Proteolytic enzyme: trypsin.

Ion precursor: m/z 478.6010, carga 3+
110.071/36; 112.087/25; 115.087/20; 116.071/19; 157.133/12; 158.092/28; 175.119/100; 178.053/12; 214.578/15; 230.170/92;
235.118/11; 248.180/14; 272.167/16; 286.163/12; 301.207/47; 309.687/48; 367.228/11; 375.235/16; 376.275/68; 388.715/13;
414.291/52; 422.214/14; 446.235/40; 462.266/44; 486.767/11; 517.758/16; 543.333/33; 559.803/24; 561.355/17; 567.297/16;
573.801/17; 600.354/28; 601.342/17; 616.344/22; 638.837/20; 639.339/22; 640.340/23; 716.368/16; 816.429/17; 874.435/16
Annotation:
175.12: y(1)
375.24: y(3)
462.27: y(4)
309.69: y(5)^2
446.24: y(8)^2
567.30: y(10)^2
301.21: b(1)
414.29: b(2)
543.33: b(3)
600.35: b(4)
816.43: b(6)
486.77: b(7)^2
573.80: b(9)^2
158.09: y(1)-NH3
601.34: y(5)-NH3
716.37: y(6)-NH3
874.44: y(8)-NH3
112.09: imm. R-NH3
230.17: cleaved tag
Top candidate: [+229.1629]-AIEGTDRSSLR - confident
Precursor mass error: -1.8 ppm; Bonds covered: 9 of 10; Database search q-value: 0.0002; Stretches of unproven order: T5-D6